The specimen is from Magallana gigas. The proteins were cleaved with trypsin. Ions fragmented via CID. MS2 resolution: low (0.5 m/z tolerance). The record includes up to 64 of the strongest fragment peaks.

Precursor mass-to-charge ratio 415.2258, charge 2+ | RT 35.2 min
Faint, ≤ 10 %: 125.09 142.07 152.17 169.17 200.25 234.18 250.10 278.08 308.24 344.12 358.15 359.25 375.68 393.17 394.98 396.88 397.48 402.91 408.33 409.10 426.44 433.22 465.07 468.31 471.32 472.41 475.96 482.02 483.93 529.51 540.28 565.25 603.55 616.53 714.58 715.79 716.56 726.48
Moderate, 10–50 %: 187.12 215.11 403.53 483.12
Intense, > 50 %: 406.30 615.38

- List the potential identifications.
  LTFAYSK [very high]

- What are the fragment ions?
  397.48,y3
468.31,y4
615.38,y5
308.24,y5^2
716.56,y6
215.11,b2
344.12,b3-H2O
187.12,a2
406.30,prec-H2O^2
616.53,y5 iso1

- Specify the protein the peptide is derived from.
  Arginine kinase (A0A8W8JJL1), residues 275 to 281 (not unique: other genes encoding it, 7).

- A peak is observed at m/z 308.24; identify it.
  That peak, m/z 308.24, is y5^2: the last 5 residues (FAYSK), charge 2+.

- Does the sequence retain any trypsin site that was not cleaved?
  No, none.

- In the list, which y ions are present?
  y3, y4, y5 and y6.